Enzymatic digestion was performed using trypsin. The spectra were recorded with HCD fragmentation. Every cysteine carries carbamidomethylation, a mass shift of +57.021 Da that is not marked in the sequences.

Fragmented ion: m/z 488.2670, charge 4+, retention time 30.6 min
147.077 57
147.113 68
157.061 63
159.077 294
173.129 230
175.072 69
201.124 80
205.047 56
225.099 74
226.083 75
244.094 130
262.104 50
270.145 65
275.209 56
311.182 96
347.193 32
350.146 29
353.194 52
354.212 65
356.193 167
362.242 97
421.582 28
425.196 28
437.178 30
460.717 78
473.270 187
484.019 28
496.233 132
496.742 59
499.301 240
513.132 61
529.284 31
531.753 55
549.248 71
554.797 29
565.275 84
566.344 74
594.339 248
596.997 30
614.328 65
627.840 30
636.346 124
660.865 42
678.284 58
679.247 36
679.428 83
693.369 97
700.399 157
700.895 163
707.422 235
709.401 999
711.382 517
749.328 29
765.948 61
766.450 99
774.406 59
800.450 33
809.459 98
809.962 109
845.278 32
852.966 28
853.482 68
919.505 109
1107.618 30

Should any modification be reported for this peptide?
No, nothing to report.

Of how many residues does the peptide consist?
19 amino acid residues.

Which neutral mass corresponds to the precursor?
Mass (neutral) 1949.039 Da, computed as (m/z − 1.00728) × 4.

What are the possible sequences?
TGSSSLPGRPSVIPDHSKK
Estimated probability: 99%

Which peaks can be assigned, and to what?
709.401 [y13++]; 711.382 [y6]; 159.077 [b2]; 594.339 [internal PGRPSV]; 499.301 [y4]; 173.129 [internal SL-CO]; 473.270 [y13+++]; 356.193 [y6++]; 700.895 [y13-NH3++]; 700.399 [y13-H2O++]; 244.094 [internal SSS-H2O]; 809.962 [y15++ M+1]; 766.450 [y14++ M+1]; 809.459 [y15++]; 362.242 [y3]; 693.369 [y6-H2O]; 311.182 [internal PGR]; 565.275 [internal PDHSK]; 201.124 [internal SL]; 225.099 [internal HS]; 175.072 [internal SS]; 147.113 [y1]; 614.328 [y5]; 157.061 [internal SS-H2O]; 765.948 [y14++]; 147.077 [internal SS-CO]; 275.209 [y2]; 353.194 [internal HSK]; 262.104 [internal SSS]; 800.450 [y15-H2O++]; 347.193 [y6-H2O++]; 437.178 [internal PDHS]; 1107.618 [y10]; 350.146 [internal PDH]; 554.797 [b12-H2O++]

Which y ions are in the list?
y1, y2, y3, y4, y5, y6, y10, y13, y14 and y15.

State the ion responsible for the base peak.
What appears at m/z 709.401 is y13++, namely the last 13 residues (PGRPSVIPDHSKK), charge 2+.

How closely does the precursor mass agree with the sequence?
Theory gives m/z 488.2655; the error is then +3.0 ppm.

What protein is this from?
Ubiquitin carboxyl-terminal hydrolase 36 (USP36, Q9P275), residues 437 to 455.